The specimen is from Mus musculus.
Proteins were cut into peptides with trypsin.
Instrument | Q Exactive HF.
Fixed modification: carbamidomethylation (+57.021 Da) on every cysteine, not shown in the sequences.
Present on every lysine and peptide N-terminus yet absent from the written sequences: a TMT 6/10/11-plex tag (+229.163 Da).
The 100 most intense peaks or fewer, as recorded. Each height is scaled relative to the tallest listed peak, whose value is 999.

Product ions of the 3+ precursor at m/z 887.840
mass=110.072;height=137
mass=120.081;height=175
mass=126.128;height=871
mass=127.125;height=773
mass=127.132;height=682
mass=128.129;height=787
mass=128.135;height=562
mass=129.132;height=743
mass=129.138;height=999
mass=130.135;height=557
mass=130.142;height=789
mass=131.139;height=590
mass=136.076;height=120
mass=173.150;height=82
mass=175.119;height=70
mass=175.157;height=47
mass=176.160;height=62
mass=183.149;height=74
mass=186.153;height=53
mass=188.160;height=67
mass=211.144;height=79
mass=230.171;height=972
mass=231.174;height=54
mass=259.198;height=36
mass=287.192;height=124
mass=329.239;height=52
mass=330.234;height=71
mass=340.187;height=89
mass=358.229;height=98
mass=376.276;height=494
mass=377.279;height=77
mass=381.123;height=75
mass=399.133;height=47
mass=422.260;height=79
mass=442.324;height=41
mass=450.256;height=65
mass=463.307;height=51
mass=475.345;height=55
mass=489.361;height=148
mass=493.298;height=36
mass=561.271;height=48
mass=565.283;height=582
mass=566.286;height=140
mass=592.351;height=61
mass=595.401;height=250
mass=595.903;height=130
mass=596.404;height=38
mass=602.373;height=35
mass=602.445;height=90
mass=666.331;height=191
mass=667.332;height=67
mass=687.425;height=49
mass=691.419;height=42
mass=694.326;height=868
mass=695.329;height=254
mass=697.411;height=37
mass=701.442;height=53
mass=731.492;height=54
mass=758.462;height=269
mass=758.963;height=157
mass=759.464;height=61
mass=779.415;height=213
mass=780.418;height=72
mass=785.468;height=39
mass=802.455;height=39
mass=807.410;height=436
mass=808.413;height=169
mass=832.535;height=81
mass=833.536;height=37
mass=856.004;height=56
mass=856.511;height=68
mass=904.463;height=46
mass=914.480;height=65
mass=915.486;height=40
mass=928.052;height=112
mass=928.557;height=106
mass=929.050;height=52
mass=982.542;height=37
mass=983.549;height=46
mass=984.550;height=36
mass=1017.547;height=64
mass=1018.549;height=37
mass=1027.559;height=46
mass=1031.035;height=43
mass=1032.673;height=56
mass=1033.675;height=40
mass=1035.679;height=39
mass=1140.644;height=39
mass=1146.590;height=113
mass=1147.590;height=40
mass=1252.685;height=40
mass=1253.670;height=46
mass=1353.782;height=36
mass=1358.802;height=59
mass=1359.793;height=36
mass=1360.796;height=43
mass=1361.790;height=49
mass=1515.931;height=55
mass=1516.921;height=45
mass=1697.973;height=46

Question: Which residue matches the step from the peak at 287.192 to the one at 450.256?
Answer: The spacing comes out at 163.064. That corresponds to tyrosine (Y), residue mass 163.063.

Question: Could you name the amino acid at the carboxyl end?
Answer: Lysine, written K.

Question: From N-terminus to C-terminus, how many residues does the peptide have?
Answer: It contains 17 residues.

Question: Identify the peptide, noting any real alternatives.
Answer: GYDEIPLEPNDKTEILK (confidence 0.99)

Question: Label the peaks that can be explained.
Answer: 126.128 is tag reporter | 127.125 is tag reporter | 127.132 is tag reporter | 128.129 is tag reporter | 128.135 is tag reporter | 129.132 is tag reporter | 129.138 is tag reporter | 130.135 is tag reporter | 130.142 is tag reporter | 131.139 is tag reporter | 136.076 is immonium Y | 183.149 is internal IP-CO | 211.144 is internal IP | 230.171 is intact tag | 231.174 is intact tag isotope | 259.198 is a1 | 287.192 is b1 | 340.187 is internal EIP | 376.276 is y1 | 377.279 is y1 isotope | 422.260 is a2 | 450.256 is b2 | 489.361 is y2 | 565.283 is b3 | 566.286 is b3 isotope | 595.401 is y6++ | 595.903 is y6++ isotope | 596.404 is y6++ 2nd isotope | 602.445 is y3 | 666.331 is a4 | 667.332 is a4 isotope | 694.326 is b4 | 695.329 is b4 isotope | 701.442 is internal KTEI | 731.492 is y4 | 758.462 is y9++ | 758.963 is y9++ isotope | 759.464 is y9++ 2nd isotope | 779.415 is a5 | 780.418 is a5 isotope | 807.410 is b5 | 808.413 is b5 isotope | 832.535 is y5 | 833.536 is y5 isotope | 904.463 is b6 | 914.480 is internal PNDKTE | 915.486 is internal PNDKTE isotope | 928.052 is y12++ | 928.557 is y12++ isotope | 1017.547 is b7 | 1018.549 is b7 isotope | 1146.590 is b8 | 1147.590 is b8 isotope | 1515.931 is y9 | 1516.921 is y9 isotope

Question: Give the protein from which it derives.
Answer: Titin (Ttn, A2ASS6), residues 13130 to 13146.

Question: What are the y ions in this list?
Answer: y1, y2, y3, y4, y5, y6, y9 and y12.

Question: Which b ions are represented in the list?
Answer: b1, b2, b3, b4, b5, b6, b7 and b8.